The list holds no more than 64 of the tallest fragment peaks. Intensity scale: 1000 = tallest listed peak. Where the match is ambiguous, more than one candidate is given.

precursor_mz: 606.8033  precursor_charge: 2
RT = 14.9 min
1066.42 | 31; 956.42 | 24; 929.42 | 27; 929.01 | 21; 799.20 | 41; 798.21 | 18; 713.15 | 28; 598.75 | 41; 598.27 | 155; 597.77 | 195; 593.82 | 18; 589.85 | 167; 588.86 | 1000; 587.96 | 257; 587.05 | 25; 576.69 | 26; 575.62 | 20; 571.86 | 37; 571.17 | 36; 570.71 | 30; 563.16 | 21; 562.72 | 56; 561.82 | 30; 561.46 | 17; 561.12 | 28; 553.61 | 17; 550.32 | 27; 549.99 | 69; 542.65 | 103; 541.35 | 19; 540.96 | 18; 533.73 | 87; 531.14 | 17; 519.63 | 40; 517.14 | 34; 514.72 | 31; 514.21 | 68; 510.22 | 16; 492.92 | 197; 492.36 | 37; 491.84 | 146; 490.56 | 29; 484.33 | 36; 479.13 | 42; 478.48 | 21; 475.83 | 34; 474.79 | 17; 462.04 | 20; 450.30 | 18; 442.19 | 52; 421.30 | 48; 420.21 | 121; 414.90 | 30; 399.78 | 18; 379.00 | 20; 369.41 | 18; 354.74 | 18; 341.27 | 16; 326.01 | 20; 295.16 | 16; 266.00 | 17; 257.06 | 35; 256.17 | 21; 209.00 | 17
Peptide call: ANASAGEKEAHK
Confidence: 0.99
Modifications: none | Elemental formula: C49H81N17O19 | Calculated mass: 1211.5895 Da | Error: +2.1 ppm | Share of listed intensity explained: 11% | Bonds covered: 4 of 11 | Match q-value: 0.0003 | Neutral mass: 1211.592 Da | Stretches of unproven order: A1-A3, S4-K8, E9-A10
Marked peaks: 484.33 is y4; 956.42 is y9; 257.06 is b3; 929.42 is b10; 1066.42 is b11; 533.73 is b11^2+; 597.77 is parent-H2O^2+

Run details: Sample organism: Arabidopsis thaliana. Seedlings grown 12 days on Cu-sufficient or Cu-deficient plates; TST-AGO1 complexes purified on Strep-Tactin XT; short SDS-PAGE, in-gel trypsin digestion, C18 desalting; nanoLC C18 60 min gradient, Orbitrap Fusion positive DDA Top50 with CID ion-trap MS/MS. Sample conditions: strain: Col-0; material: seedlings; time: 12 days growth; extract: Strep-Tactin affinity purification of TST-AGO1 complexes. Proteins were cut into peptides with trypsin. Tandem mass spectra were obtained on Orbitrap Fusion by means of CID fragmentation. Low-resolution MS/MS; allow 0.5 m/z on fragment masses.